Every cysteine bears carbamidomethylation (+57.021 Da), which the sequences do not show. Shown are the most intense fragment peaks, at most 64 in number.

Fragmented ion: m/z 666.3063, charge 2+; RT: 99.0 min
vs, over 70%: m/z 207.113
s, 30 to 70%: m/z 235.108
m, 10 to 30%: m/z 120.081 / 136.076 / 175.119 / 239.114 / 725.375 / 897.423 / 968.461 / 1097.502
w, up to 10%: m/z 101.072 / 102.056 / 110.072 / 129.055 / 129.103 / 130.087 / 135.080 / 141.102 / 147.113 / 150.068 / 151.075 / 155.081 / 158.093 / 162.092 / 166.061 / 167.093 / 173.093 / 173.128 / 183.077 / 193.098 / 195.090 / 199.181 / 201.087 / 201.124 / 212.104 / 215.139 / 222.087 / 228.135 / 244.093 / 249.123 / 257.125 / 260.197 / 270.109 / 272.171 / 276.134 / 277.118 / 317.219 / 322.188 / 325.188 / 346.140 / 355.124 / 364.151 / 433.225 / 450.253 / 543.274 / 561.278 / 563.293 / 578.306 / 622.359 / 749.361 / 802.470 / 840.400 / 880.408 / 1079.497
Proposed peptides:
#1 SFEAGDFQQFR | 99%
Formula: C60H82N16O19
Precursor mass error: +2.9 ppm
Share of listed intensity explained: 72%
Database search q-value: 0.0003
Species: Caenorhabditis elegans
Order taken from the database: S1-F2
Assigned peaks: immonium Q 101.072; immonium E 102.056; immonium F 120.081; y1-NH3 158.093; internal EA-CO 173.093; y1 175.119; internal EA-H2O 183.077; internal EA 201.087; a2 207.113; b2 235.108; internal AGD 244.093; internal FE-CO 249.123; internal QQ 257.125; internal FQ 276.134; internal FE 277.118; y2 322.188; b3-H2O 346.140; b3 364.151; y3-NH3 433.225; y4-NH3 561.278; y4 578.306; y5 725.375; y6 840.400; y7 897.423; y8 968.461; y9-H2O 1079.497; y9 1097.502

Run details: Species in the dataset: Caenorhabditis elegans and Homo sapiens. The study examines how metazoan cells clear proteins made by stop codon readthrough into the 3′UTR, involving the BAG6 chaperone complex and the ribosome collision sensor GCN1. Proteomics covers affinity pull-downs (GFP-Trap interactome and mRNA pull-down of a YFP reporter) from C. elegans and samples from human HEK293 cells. Proteolysis: trypsin. Instrument = Q Exactive HF; fragmentation = HCD.